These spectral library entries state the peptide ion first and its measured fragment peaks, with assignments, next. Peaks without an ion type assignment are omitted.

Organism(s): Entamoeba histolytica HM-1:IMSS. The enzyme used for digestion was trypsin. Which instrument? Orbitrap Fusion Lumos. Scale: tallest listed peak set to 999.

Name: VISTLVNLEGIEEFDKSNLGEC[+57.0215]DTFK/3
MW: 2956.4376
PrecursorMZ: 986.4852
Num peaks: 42
213.160 999 b(2)
214.119 184 int. VN
215.139 178 int. TL
228.134 207 int. NL
243.134 136 int. LE
282.182 162 b(3)-H2O
284.160 619 int. IST-H2O
294.181 237 y(2)
302.171 339 int. IST
327.203 200 int. LVN
357.177 122 int. NLE
383.229 575 b(4)-H2O
391.199 147 int. FDK
395.229 293 y(3)
401.240 374 b(4)
414.199 146 int. NLEG
510.259 113 y(4)
514.325 116 b(5)
670.286 234 y(5)
856.350 406 y(7)
969.427 281 y(8)
994.947 328 y(17)++
995.447 458 y(17)++ iso1
1050.968 190 y(18)-NH3++
1059.469 198 y(18)++
1059.974 333 y(18)++ iso1
1083.477 206 y(9)
1116.008 225 y(19)++
1164.534 136 y(20)-NH3++
1170.509 392 y(10)
1173.030 387 y(20)++
1222.572 484 y(21)++
1279.103 157 y(22)++
1298.599 362 y(11)
1373.155 280 y(24)++
1373.651 629 y(24)++ iso1
1413.626 207 y(12)
1560.704 152 y(13)
1689.734 215 y(14)
1818.785 339 y(15)
1988.899 273 y(17)
2117.929 158 y(18)
Match confidence: 99%

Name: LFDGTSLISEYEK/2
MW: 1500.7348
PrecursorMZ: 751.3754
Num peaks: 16
233.165 999 a(2)
258.145 115 y(2)-H2O
261.160 266 b(2)
276.155 89 y(2)
376.187 102 b(3)
439.219 161 y(3)
568.260 187 y(4)
655.293 497 y(5)
768.377 155 y(6)
881.461 151 y(7)
968.491 374 y(8)
1069.543 113 y(9)
1126.561 338 y(10)
1223.583 117 y(11)-H2O
1241.588 652 y(11)
1388.661 176 y(12)
Match confidence: 99%

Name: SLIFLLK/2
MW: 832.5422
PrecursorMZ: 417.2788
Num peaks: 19
120.081 58 immonium F
129.102 69 y(1)-H2O
130.086 39 y(1)-NH3
147.113 129 y(1)
173.128 999 a(2)
199.180 51 int. LI-CO
201.123 207 b(2)
227.176 19 int. LI
233.165 93 int. IF-CO
242.186 27 y(2)-H2O
260.197 186 y(2)
261.160 273 int. IF
314.207 16 b(3)
373.281 112 y(3)
374.244 188 int. LIF
487.331 19 int. LIFL
520.349 226 y(4)
633.432 345 y(5)
746.518 19 y(6)
Match confidence: 95%